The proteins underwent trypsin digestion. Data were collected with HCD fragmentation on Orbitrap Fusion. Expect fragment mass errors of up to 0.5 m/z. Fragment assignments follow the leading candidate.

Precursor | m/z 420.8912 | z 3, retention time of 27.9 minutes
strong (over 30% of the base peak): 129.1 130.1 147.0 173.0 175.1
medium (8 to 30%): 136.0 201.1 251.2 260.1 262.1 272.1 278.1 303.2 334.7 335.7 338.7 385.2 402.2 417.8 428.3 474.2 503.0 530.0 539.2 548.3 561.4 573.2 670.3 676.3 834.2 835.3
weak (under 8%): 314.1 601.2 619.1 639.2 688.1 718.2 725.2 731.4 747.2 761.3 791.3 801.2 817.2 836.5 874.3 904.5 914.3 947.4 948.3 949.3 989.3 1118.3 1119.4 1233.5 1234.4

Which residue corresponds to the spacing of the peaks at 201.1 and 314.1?
The interval measures 113.0 and matches leucine or isoleucine (L/I), residue mass 113.1.

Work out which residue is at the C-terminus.
K, lysine.

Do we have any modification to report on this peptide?
No, none.

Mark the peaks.
* 147.0 = y1 +K
* 262.1 = y2 +D
* 539.2 = y5 +GGY
* 676.3 = y6 +H
* 338.7 = y6^2+
* 747.2 = y7 +A
* 834.2 = y8 +S
* 417.8 = y8^2+
* 947.4 = y9 +L
* 474.2 = y9^2+
* 201.1 = b2 +SL
* 314.1 = b3 +L
* 129.1 = y1-H2O
* 817.2 = y8-NH3
* 173.0 = a2
* 136.0 = immonium Y
* 835.3 = y8 M+1

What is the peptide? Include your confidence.
SLLLSAHGGYDK
Estimated confidence: high, 99%

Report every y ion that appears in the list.
y1, y2, y5, y6, y7, y8 and y9.

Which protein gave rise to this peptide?
Enoyl reductase (ER) domain-containing protein (XELAEV_18043844mg, A0A974BXQ3), residues 75 to 86 (not unique: other genes encoding it, 1).

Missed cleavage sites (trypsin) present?
None.

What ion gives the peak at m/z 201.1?
Ion: b2. m/z: 201.1. Corresponds to the first 2 residues (SL), charge 1+.